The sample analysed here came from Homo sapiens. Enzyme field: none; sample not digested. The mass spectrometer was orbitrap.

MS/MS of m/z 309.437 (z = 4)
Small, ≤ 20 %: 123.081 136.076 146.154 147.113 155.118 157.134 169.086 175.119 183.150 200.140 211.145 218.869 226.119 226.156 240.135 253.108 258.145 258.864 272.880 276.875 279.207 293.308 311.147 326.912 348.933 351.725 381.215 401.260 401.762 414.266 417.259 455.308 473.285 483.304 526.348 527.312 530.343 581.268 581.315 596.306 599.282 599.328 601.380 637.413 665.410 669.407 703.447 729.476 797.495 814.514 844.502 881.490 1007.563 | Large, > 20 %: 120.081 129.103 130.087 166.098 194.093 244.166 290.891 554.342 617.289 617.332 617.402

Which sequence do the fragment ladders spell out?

Neutral precursor mass: 1233.719 Da, from m/z 309.437 at charge 4+.

We read the y series from the C-terminus, starting from water plus a proton (19.018):
y1 147.113: +128.095 = K
y3 417.259: +270.146 = a gap, perhaps N + R
y4 530.343: +113.084 = L/I
y5 601.380: +71.037 = A
y6 729.476: +128.096 = K
y7 844.502: +115.026 = D
y8 1007.563: +163.061 = Y
From the final y ion to the whole peptide (MH+): 227.16 = a gap, perhaps K + V

Reading, N- to C-terminus: <227.16>YDKAL<270.146>K (unresolved stretches are given as masses). Leu and Ile weigh the same, so both are written L.

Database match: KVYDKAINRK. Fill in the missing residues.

The gap of 227.16 is KV, calculated 227.163.
The gap of 270.146 is NR, calculated 270.144.
Calculated mass 1233.719 Da; observed 1233.719 Da.

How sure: 0.99
Peaks accounted for: y1 (147.11); y3 (417.26); y4 (530.34); y5 (601.38); y6 (729.48); y7 (844.50); y8 (1007.56); y1-H2O (129.10); y1-NH3 (130.09); b2-NH3 (211.15); b5-NH3 (617.33); immonium Y (136.08)